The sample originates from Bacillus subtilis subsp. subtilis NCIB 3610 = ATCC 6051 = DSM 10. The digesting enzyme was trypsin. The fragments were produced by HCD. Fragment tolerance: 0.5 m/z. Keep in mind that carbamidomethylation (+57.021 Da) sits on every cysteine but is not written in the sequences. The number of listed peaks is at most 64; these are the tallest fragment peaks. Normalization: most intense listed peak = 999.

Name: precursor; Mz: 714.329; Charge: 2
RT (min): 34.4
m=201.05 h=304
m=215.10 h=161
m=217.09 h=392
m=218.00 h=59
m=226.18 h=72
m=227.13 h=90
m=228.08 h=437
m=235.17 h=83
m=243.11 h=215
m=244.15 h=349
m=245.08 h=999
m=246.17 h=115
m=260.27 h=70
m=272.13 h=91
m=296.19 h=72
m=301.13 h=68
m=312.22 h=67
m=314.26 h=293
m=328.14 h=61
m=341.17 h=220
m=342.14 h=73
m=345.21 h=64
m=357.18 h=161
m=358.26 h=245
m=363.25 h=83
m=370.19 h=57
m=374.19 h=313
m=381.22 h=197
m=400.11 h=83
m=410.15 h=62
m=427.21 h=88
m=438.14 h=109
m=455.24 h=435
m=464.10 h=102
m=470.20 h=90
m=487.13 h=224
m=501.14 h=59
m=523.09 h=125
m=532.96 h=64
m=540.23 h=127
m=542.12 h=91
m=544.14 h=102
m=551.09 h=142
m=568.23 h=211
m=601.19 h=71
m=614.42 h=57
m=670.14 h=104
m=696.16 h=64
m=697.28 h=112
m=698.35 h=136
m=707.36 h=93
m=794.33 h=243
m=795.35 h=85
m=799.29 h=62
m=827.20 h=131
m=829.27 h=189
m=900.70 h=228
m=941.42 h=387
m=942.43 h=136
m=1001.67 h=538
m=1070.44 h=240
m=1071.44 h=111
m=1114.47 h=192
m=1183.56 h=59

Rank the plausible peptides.
1) DEIEFSYYHPK: 99%

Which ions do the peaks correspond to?
y2 244.15, y3 381.22, y4 544.14, y5 707.36, y6 794.33, y7 941.42, y8 1070.44, y9 1183.56, b2 245.08, b3 358.26, b4 487.13, y2-H2O 226.18, y3-H2O 363.25, b4-NH3 470.20, a2 217.09, y2-NH3 or b2-H2O 227.13, y6 iso1 795.35, y7 iso1 942.43, y8 iso1 1071.44

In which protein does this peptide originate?
Uncharacterized protein YpmS (ypmS, P54179), residues 176 to 186.